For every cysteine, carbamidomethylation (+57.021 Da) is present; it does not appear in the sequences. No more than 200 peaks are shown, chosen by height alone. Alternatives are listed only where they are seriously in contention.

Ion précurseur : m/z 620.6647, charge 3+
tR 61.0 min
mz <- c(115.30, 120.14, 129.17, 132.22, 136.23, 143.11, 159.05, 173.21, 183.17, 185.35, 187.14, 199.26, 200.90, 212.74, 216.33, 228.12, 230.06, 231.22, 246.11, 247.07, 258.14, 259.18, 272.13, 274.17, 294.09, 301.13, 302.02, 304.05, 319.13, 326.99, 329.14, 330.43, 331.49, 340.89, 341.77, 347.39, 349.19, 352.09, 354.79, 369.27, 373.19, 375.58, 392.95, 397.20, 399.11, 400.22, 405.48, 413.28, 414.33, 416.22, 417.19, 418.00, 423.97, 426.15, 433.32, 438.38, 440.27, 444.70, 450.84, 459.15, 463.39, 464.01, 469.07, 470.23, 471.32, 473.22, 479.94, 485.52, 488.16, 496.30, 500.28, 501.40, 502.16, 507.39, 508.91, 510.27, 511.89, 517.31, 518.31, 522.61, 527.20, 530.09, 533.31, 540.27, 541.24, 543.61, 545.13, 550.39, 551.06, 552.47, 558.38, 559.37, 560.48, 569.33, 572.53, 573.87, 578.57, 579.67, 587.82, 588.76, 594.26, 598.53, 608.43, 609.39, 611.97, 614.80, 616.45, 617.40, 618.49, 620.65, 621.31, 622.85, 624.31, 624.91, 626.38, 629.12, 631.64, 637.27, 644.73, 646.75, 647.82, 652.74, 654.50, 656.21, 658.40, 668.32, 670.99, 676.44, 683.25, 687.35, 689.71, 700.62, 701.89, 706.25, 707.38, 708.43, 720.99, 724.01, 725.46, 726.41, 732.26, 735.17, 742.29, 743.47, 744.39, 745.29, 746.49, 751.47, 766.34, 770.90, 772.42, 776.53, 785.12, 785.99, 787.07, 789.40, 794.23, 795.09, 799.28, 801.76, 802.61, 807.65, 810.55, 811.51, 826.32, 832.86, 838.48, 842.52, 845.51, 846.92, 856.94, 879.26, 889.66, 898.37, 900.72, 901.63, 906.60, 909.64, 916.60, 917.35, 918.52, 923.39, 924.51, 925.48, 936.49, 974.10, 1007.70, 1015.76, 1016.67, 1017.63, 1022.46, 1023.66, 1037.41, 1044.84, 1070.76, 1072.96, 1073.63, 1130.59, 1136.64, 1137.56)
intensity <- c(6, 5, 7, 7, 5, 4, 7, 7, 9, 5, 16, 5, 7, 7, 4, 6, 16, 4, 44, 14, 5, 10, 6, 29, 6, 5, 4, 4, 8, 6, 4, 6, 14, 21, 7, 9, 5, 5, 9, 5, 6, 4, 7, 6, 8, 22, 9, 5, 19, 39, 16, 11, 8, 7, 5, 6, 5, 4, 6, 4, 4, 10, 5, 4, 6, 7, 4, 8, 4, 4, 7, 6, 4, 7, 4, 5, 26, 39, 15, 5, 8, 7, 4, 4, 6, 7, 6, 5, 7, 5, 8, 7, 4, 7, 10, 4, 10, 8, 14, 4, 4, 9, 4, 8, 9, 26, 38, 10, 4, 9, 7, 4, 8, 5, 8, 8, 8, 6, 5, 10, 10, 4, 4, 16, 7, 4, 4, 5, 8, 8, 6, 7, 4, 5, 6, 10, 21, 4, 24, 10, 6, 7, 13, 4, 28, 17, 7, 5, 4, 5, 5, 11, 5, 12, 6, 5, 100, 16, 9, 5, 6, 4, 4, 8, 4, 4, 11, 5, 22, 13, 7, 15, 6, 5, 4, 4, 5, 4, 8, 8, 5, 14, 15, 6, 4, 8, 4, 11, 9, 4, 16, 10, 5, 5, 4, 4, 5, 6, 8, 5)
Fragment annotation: 319.13 = y3 +SGR, 416.22 = y4 +P, 517.31 = y5 +T, 259.18 = y5^2, 616.45 = y6 +V, 744.39 = y8 +GA, 845.51 = y9 +T, 656.21 = y13^2, 794.23 = y15^2 +FE, 274.17 = b2 +SW, 916.60 = b7, 246.11 = a2, 120.14 = imm F, 518.31 = y5 isotope, 617.40 = y6 isotope, 745.29 = y8 isotope
Sequence: SWFERPLVTGAVTPSGR (very high)
Monoisotopic mass: 1858.9690 Da
Error: +1.8 ppm
Explained intensity: 24%
Cleavages seen: 9 of 16
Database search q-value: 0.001
Stretches of unproven order: S1-W2, F3-E4, R5-L7, G10-A11, S15-R17

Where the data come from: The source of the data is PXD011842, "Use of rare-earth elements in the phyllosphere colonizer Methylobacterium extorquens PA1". Sample from Methylorubrum extorquens PA1. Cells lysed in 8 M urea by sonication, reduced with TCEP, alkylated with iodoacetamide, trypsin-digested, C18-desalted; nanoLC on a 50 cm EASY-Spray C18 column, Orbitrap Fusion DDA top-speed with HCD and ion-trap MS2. Sample conditions: strain: PA1; material: bacterial cells. The peptides result from digestion with trypsin. The instrument in this experiment was Orbitrap Fusion; ions were fragmented by HCD. MS2 resolution: low (0.5 m/z tolerance).